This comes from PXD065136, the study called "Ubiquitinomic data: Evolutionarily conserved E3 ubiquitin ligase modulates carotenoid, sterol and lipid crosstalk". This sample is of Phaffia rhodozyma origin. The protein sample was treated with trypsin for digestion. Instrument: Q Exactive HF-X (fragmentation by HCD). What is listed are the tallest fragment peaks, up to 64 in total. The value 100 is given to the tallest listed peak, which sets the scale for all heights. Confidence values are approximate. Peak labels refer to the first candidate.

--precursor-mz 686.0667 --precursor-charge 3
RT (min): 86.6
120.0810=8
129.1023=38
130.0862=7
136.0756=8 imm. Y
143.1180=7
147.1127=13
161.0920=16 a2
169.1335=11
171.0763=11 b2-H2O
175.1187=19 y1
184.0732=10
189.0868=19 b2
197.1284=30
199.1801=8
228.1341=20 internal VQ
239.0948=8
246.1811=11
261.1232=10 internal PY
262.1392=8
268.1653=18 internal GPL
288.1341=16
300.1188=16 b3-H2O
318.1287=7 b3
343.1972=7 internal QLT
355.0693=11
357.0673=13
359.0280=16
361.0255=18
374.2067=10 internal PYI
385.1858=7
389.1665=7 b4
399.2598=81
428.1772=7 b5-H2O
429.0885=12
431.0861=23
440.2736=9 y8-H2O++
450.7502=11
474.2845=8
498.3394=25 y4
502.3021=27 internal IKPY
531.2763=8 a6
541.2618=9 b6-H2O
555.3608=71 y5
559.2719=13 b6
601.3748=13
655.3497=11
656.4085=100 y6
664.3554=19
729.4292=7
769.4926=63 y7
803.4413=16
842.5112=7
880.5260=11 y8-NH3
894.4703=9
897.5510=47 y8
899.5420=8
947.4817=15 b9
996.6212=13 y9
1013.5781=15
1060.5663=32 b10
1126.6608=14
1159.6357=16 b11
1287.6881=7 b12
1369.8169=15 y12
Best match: TSEAGIKPYIVQLTGPLIR, 0.99
PTMs: none
Molecular formula: C94H158N24O27
Calculated mass: 2055.1728 Da
Precursor error: +2.6 ppm
Share of listed intensity explained: 57%
Backbone bonds with an ion: 13 of 18
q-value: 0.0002
Protein: eIF-2-alpha kinase activator GCN1 (A0A0F7SIM3)
Organism: Phaffia rhodozyma
Precursor neutral mass: 2055.178 Da
Residues the ladder does not order: T1-S2, G5-I6, P8-Y9, P16-I18